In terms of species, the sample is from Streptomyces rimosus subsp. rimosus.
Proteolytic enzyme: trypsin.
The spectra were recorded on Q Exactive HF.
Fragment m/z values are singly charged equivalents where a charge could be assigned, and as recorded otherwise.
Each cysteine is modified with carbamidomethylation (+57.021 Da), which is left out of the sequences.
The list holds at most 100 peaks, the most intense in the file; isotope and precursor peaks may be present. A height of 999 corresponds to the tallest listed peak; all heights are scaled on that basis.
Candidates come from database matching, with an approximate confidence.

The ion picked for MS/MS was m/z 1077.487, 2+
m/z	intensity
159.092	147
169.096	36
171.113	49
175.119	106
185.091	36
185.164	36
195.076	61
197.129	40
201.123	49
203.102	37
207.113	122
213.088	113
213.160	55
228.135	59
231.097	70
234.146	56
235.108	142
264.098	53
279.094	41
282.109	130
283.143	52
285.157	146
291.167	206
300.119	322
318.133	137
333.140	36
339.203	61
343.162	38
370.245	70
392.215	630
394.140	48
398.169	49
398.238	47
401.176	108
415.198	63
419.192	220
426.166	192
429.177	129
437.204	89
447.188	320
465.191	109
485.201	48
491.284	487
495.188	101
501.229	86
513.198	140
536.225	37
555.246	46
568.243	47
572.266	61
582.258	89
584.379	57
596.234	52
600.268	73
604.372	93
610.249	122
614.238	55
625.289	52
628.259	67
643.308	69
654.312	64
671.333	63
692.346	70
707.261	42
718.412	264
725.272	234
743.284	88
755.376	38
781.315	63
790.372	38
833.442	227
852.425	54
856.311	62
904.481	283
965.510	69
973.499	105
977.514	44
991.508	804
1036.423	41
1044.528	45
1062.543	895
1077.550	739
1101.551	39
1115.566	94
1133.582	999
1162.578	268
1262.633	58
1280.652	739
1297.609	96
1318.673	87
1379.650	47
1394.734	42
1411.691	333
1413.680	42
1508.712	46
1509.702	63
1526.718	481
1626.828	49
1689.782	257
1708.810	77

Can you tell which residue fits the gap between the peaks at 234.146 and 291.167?
Gap: 57.021 | Match: glycine (G) | Residue mass: 57.021

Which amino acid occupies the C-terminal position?
Lysine, written K.

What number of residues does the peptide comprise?
Residues: 20.

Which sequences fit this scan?
ETSFYDMFAASADNIVTGSK [99%]

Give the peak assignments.
185.16 = internal-IV-CO, 201.12 = internal-VT, 203.10 = a2, 207.11 = internal-SF-CO, 213.09 = b2-H2O, 213.16 = internal-IV, 228.14 = internal-NI, 231.10 = b2, 234.15 = y2, 235.11 = internal-SF, 291.17 = y3, 300.12 = b3-H2O, 318.13 = b3, 343.16 = internal-DNI, 392.22 = y4, 398.17 = internal-SFY, 426.17 = internal-FYD, 447.19 = b4-H2O, 491.28 = y5, 513.20 = internal-SFYD, 600.27 = a5, 604.37 = y6, 610.25 = b5-H2O, 628.26 = b5, 718.41 = y7, 725.27 = b6-H2O, 743.28 = b6, 833.44 = y8, 856.31 = b7-H2O, 904.48 = y9, 973.50 = y10-H2O, 991.51 = y10, 1044.53 = y11-H2O, 1062.54 = y11, 1115.57 = y12-H2O, 1133.58 = y12, 1262.63 = y13-H2O, 1280.65 = y13, 1411.69 = y14, 1508.71 = y15-H2O, 1509.70 = y15-NH3, 1526.72 = y15, 1689.78 = y16

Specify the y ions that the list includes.
y2, y3, y4, y5, y6, y7, y8, y9, y10, y11, y12, y13, y14, y15 and y16.

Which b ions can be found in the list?
b2, b3, b5 and b6.

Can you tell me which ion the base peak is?
The peak at m/z 1133.582 comes from y12, that is, the last 12 residues (AASADNIVTGSK), charge 1+.

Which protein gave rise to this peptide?
Pit accessory protein (SRIMR7_16815, A0ABY3Z185), residues 9 to 28.